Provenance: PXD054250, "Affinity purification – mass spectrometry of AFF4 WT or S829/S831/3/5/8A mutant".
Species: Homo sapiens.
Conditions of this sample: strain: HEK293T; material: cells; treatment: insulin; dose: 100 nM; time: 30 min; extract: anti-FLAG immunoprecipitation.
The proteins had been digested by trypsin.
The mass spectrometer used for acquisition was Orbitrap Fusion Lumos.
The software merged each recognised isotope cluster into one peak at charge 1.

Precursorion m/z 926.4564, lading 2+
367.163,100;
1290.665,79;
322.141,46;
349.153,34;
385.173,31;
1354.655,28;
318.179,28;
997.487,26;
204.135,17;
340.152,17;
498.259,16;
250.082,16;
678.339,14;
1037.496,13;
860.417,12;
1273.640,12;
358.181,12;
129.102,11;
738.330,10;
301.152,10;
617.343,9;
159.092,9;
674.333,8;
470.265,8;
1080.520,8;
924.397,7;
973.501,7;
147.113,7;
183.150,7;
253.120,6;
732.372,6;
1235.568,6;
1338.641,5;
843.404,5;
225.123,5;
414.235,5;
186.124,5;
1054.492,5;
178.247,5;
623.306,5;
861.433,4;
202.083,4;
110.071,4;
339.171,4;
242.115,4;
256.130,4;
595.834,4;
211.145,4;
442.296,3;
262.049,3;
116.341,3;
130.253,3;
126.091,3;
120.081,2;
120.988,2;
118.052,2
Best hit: SVSE(-h2o)LPIM(ox)HQDWLNGK
Confidence: very weak, 30%
Competing matches: S(-h2o)VSELPIM(ox)HQDWLNGK [very weak, 30%]; SVS(-h2o)ELPIM(ox)HQDWLNGK [very weak, 25%]; something else [very weak, 15%]
Ions assigned (top candidate):
b4-H2O+: 367.163
y11-CH4SO+: 1290.665
b4+: 385.173
y11+: 1354.655
y3+: 318.179
y8+: 997.487
y2+: 204.135
b5+: 498.259
y7+: 860.417
int(PIM(ox)): 358.181
y1-H2O+: 129.102
int(PIM(ox)HQD): 738.330
y3-NH3+: 301.152
y5+: 617.343
Imm-W: 159.092
a5+: 470.265
y9-CH4SO+: 1080.520
y1+: 147.113
int(LP-CO): 183.150
y6+: 732.372
b11+: 1235.568
y7-NH3+: 843.404
int(E(-h2o)L): 225.123
y4-NH3+: 414.235
y2-H2O+: 186.124
Imm-H: 110.071
b3-H2O+: 256.130
int(LP): 211.145